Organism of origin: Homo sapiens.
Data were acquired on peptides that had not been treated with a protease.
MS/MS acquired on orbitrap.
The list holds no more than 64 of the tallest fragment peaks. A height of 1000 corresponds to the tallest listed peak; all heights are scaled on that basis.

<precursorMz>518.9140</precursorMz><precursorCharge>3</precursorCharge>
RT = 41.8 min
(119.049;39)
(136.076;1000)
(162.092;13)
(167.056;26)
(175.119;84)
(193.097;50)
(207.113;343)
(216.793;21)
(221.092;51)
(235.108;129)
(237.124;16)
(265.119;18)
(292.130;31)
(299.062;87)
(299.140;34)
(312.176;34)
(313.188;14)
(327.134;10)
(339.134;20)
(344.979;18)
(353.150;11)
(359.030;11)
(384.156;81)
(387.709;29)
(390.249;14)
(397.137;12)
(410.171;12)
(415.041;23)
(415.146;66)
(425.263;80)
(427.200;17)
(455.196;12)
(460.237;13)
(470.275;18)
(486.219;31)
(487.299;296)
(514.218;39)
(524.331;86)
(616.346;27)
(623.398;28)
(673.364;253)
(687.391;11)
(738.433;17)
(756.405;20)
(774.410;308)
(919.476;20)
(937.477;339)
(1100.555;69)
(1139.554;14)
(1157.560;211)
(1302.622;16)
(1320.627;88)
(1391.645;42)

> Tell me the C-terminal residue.
It is arginine (R).

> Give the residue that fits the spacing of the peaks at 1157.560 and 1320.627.
Gap 163.067: tyrosine (Y), residue mass 163.063.

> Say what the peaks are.
175.119 y1
390.249 y3
487.299 y4
616.346 y5
673.364 y6
774.410 y7
387.709 y7(2+)
937.477 y8
1100.555 y9
1157.560 y10
1320.627 y11
1391.645 y12
235.108 b2
455.196 b4
470.275 y4-NH3
756.405 y7-H2O
919.476 y8-H2O
460.237 y8-H2O(2+)
1139.554 y10-H2O
1302.622 y11-H2O
207.113 a2
427.200 a4
193.097 int YG-CO
221.092 int YG
237.124 int YT-CO
265.119 int YT
292.130 int AYG
299.140 int YY-CO
313.188 int PSK
327.134 int YY
384.156 int YGY
136.076 Y immonium

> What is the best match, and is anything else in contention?
YAYGYYTGEPSKR
Reliability: almost certain
Other contenders: none